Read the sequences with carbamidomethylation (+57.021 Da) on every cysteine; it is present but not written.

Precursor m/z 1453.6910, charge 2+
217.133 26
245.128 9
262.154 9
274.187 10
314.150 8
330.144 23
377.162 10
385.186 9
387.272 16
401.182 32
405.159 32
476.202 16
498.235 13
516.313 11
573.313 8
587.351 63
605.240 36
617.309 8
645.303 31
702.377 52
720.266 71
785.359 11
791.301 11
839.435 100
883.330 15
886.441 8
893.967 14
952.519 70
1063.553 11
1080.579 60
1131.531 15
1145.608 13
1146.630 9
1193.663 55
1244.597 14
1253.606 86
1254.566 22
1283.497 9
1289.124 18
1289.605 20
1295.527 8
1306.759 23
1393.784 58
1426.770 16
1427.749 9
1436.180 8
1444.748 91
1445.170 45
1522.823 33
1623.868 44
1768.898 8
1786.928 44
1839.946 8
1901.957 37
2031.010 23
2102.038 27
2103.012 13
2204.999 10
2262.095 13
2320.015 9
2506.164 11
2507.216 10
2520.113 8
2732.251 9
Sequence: (pyro)-QAFAPFCAEDYTESLLQLHDAEIVR [99%]
Modified residues: cyclisation to pyroglutamate on the N-terminus
Molecular formula: C130H192N32O42S
Mass error: +2.8 ppm
Intensity explained: 78%
Bond coverage: 22 of 24
Source protein: Protein regulator of cytokinesis 1 (PRC1, O43663)
Position in protein: 316-340
Species: Homo sapiens
Peak assignments: internal PF-CO at 217.13; internal PF at 245.13; y2 at 274.19; b3 at 330.14; y3 at 387.27; b4 at 401.18; internal PFC at 405.16; b5 at 498.24; y4 at 516.31; y5 at 587.35; internal PFCAE at 605.24; a6 at 617.31; b6 at 645.30; y6 at 702.38; internal PFCAED at 720.27; y7 at 839.44; y15++ at 893.97; y8 at 952.52; y9-NH3 at 1063.55; y9 at 1080.58; y19++ at 1131.53; y10 at 1193.66; y21-H2O++ at 1244.60; y21++ at 1253.61; b11 at 1283.50; y22++ at 1289.12; y11 at 1306.76; y12 at 1393.78; parent-NH3++ at 1445.17; y13 at 1522.82; y14 at 1623.87; y15 at 1786.93; y16 at 1901.96; y17 at 2031.01; y18 at 2102.04; b19 at 2205.00; b20 at 2320.02; y21 at 2506.16; b22 at 2520.11; b24 at 2732.25

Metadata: The biological source of the sample is Homo sapiens. Conditions of this sample: run type: fraction series; material: cell lysate tryptic digest; method: 2D SCX-RP UHPLC-MS/MS, long gradients; fraction: SCX 20 mM salt step. Digested with trypsin. Fragmentation by HCD.